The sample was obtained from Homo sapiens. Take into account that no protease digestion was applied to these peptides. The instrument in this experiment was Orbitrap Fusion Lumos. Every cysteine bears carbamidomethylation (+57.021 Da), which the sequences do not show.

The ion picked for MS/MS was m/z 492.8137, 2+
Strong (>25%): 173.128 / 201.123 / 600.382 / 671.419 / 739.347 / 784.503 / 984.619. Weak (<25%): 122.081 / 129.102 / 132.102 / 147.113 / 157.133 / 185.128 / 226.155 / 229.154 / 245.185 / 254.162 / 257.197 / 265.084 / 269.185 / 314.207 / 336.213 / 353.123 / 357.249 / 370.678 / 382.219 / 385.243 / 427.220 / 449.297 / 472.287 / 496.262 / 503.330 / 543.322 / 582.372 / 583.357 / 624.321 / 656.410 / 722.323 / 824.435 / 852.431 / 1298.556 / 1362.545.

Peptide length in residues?
Peptide length = 9 residues.

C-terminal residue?
Lysine, K.

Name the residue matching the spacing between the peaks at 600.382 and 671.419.
The residue matching the gap of 71.037 is alanine (A), residue mass 71.037.

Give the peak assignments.
129.102 [y(1)-18], 147.113 [y(1)], 157.133 [internal-LA-28], 173.128 [a(2)], 185.128 [internal-LA], 201.123 [b(2)], 314.207 [b(3)], 336.213 [y(6)^2], 357.249 [a(4)], 385.243 [b(4)], 449.297 [y(8)^2], 503.330 [y(4)], 582.372 [y(5)-18], 583.357 [y(5)-17], 600.382 [y(5)], 671.419 [y(6)], 784.503 [y(7)], 984.619 [prec]

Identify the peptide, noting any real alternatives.
SLLAPIRSK
Est. probability: 99%
Could also be: -
Probably co-isolated: RPQGGQDIL, charge 2, m/z 492.27; its peaks: 132.102 [y(1)], 245.185 [y(2)], 254.162 [b(2)], 382.219 [b(3)], 496.262 [b(5)], 624.321 [b(6)], 739.347 [b(7)], 852.431 [b(8)]